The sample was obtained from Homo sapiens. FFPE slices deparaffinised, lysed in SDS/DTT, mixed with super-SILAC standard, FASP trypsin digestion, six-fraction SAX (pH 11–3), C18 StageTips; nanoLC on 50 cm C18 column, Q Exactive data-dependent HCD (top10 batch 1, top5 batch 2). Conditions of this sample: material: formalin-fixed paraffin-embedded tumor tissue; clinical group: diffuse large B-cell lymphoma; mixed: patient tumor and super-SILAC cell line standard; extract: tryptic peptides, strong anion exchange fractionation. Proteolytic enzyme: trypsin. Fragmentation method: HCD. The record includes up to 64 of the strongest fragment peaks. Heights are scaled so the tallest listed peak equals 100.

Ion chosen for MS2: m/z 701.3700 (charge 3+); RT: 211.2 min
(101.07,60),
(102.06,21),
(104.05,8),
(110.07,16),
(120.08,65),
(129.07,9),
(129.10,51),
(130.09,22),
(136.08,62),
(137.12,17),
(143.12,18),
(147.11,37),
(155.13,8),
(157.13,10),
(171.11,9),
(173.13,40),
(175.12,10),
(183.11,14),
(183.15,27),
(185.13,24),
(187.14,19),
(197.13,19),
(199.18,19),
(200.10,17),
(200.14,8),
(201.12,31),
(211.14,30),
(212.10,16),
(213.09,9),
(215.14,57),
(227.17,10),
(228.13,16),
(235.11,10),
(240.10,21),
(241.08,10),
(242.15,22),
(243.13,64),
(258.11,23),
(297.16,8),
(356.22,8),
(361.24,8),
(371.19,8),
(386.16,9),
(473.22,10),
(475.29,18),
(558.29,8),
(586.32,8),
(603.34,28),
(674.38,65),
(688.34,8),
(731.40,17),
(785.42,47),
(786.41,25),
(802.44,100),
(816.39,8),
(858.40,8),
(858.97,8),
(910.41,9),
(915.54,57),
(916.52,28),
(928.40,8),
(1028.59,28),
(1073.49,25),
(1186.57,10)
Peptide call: LELNSMQEQLIQAQNTLK as its M+1 isotope
Confidence: 90%
Lower-ranked matches: none close
Matched intensity: 60% | Backbone bonds with an ion: 12 of 17 | Species: Homo sapiens | Precursor neutral mass: 2101.088 Da (M+1 peak)
Ions assigned:
802.44,y7
674.38,y6
243.13,b2
101.07,immonium Q
215.14,a2
915.54,y8
129.10,y1-H2O
785.42,y7-NH3
147.11,y1
1028.59,y9
603.34,y5
1073.49,b9
258.11,int QE
130.09,y1-NH3
242.15,int QL
102.06,immonium E
240.10,int QE-H2O
199.18,int LI-CO
475.29,y4
200.10,int QA
228.13,int LN
1186.57,b10
227.17,int LI
386.16,int QEQ
104.05,immonium M
371.19,int EQL
361.24,y3
356.22,b3
816.39,b7
200.14,int LN-CO
928.40,b8-NH3
586.32,y5-NH3
688.34,b6